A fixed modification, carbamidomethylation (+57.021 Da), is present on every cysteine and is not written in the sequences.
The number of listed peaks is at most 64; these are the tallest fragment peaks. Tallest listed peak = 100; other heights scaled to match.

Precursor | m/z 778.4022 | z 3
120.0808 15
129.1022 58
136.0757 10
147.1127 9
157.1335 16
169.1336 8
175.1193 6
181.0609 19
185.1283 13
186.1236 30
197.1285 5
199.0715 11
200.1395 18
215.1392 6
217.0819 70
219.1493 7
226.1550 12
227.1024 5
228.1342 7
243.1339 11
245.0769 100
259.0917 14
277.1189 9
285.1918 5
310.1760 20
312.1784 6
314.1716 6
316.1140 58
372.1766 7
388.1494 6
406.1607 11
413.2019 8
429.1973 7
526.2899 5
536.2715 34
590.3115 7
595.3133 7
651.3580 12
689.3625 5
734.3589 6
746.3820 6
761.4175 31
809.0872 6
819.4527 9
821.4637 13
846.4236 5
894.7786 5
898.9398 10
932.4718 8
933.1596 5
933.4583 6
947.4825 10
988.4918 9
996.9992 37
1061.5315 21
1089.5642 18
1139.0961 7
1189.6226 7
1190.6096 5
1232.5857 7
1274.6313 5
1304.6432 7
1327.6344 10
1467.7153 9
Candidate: GYRVPFVPGWDTHGLPIEHR, probability 0.90
Elemental formula: C109H157N31O27; Monoisotopic mass: 2332.1865 Da; Intensity explained: 8%; Bonds covered: 6 of 19; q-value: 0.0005; Species: Fervidobacterium pennivorans; Precursor neutral mass: 2332.185 Da; Residues whose order the peaks leave open: G1-V7, P8-D11, T12-H13, G14-L15, P16-E18
Fragment assignments: {"120.0808": "F immonium", "136.0757": "Y immonium", "175.1193": "y(1)", "312.1784": "y(2)", "651.3580": "y(5)", "819.4527": "b(7)", "821.4637": "y(7)", "1274.6313": "b(11)"}

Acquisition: The origin of the sample is Fervidobacterium pennivorans DSM 9078. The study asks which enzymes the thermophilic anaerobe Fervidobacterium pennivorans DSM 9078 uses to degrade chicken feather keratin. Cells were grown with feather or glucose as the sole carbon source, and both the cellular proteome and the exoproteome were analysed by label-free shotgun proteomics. Sample details: strain: DSM 9078; genome: CP003260. For digestion, trypsin was used. What were the spectra measured on? Orbitrap Exploris 480.